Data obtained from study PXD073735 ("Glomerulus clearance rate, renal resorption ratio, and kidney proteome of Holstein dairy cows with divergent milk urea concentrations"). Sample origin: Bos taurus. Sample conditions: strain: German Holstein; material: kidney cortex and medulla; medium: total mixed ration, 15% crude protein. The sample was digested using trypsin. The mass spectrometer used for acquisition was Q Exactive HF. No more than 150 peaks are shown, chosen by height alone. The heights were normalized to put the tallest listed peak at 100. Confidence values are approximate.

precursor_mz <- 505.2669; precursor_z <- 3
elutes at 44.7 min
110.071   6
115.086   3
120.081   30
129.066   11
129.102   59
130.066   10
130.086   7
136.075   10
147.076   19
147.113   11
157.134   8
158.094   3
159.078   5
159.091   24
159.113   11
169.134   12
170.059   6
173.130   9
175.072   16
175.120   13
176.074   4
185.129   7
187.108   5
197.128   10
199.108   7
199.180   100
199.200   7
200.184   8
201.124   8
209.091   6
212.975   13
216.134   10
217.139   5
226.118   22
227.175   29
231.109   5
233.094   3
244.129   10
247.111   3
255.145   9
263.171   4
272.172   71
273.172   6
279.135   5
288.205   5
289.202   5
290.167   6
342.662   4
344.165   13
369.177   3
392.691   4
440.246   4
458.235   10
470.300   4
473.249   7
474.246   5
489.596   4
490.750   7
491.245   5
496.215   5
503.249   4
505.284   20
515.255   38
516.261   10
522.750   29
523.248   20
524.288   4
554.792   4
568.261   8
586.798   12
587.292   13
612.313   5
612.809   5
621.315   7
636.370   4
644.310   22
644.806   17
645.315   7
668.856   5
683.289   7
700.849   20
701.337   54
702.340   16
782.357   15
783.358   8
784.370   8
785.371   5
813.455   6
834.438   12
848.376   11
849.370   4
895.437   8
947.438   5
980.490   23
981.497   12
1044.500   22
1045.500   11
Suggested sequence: LLDKPVM[+15.9949]WGGEPR (prob. 0.99)
Modifications: oxidation on M7; Elemental formula: C68H108N18O19S; Monoisotopic mass: 1512.7759 Da; Share of listed intensity explained: 58%; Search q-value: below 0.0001; Residues whose order the peaks leave open: G10-E11
Annotation:
ion	m/z
y1-NH3	158.09
imm(W)	159.09
int. PV-CO	169.13
y1	175.12
int. PV	197.13
a2	199.18
a2 M+1	200.18
int. DK-CO	216.13
b2	227.18
int. DK	244.13
int. VM[+15.9949]	247.11
y2-NH3	255.15
y2	272.17
y2 M+1	273.17
y6-NH3++	342.66
int. PVM[+15.9949]	344.17
y4	458.24
b4	470.30
y9-CH4SO++	490.75
y5	515.26
y5 M+1	516.26
y9++	522.75
y9++ M+1	523.25
y10++	586.80
y11-CH4SO++	612.31
y11-CH4SO++ M+1	612.81
y11++	644.31
y11++ M+1	644.81
y12-CH4SO++	668.86
y12++	700.85
y6	701.34
y6 M+1	702.34
y7-CH4SO	784.37
y7-CH4SO M+1	785.37
b7	813.46
y7	848.38
y8	947.44
y9-CH4SO	980.49
y9-CH4SO M+1	981.50
y9	1044.50
y9 M+1	1045.50